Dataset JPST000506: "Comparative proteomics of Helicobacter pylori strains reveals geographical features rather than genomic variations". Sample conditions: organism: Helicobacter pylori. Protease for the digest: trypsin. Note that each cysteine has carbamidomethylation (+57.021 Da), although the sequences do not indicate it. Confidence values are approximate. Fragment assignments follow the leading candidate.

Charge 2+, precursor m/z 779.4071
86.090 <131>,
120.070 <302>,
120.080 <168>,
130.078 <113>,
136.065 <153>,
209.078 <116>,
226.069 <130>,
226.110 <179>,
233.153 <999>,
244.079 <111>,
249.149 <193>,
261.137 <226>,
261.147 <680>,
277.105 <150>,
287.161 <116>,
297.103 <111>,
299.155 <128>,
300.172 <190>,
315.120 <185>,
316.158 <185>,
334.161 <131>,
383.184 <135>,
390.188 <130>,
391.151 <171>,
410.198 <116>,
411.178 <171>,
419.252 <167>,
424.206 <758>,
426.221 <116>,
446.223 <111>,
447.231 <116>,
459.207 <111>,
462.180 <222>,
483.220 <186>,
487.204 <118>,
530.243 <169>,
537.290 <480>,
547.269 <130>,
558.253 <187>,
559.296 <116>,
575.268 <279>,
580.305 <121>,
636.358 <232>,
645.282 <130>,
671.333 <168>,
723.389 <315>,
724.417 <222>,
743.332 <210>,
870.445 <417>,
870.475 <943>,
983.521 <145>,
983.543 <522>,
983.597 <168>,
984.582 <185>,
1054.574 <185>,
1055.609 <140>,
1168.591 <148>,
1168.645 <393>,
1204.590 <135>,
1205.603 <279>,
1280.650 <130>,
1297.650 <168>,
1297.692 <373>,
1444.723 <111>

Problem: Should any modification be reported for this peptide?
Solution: No, nothing to report.

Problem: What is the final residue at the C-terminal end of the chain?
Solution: The residue is lysine (K).

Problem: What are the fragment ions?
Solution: 261.147 y2; 424.206 y3; 537.290 y4; 636.358 y5; 723.389 y6; 870.475 y7; 983.543 y8; 1054.574 y9; 1168.645 y10; 1444.723 y12; 390.188 b3; 575.268 b5; 1297.692 b11; 487.204 b4-NH3; 558.253 b5-NH3; 671.333 b6-NH3; 1280.650 b11-NH3; 233.153 a2; 547.269 a5; 315.120 internal ENA; 391.151 internal FEN; 120.080 imm(F)

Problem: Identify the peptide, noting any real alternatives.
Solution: LFENALFSVLYNK - near certain

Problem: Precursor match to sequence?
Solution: m/z calculated: 779.4192. Resulting error: -15.5 ppm.

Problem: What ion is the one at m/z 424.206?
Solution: The ion observed at m/z 424.206 is y3. It represents the last 3 residues (YNK), charge 1+.

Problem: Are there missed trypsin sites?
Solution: No missed sites.